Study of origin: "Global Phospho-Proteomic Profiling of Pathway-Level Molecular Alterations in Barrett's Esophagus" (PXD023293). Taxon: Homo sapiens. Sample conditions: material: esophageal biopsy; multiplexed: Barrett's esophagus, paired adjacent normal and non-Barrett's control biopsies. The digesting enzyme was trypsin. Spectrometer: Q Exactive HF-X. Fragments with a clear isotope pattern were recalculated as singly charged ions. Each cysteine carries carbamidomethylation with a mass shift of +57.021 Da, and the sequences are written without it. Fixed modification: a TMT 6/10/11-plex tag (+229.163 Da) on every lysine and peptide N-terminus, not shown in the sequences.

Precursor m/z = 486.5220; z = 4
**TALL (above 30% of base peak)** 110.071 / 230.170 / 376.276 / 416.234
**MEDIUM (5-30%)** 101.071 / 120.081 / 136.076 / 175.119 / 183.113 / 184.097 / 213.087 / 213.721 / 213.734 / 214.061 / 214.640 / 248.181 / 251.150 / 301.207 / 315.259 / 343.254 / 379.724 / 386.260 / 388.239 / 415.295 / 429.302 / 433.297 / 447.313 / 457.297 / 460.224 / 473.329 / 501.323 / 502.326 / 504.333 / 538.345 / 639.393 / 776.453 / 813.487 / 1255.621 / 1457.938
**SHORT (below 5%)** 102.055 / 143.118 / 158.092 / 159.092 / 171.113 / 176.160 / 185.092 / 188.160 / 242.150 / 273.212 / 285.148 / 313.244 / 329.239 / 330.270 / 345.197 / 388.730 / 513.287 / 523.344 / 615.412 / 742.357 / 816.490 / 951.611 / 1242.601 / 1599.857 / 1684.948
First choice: ADPDNLQALHTLHLR, 99%
Mods: only the fixed ones
Chemical formula: C82[13C]4H140N25[15N]O25
Calculated mass: 1942.0587 Da
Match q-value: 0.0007
Taxon: Homo sapiens
Neutral mass: 1942.059 Da
Stretches of unproven order: D4-N5, L6-L9, L12-L14
Peak assignments: {"230.170": "intact tag", "110.071": "immonium H", "416.234": "b2", "175.119": "y1", "301.207": "b1", "639.393": "y5", "388.239": "a2", "776.453": "y6", "101.071": "immonium Q", "379.724": "y6-18^2", "538.345": "y4", "742.357": "b5", "273.212": "a1", "158.092": "y1-17", "388.730": "y6^2", "513.287": "b3"}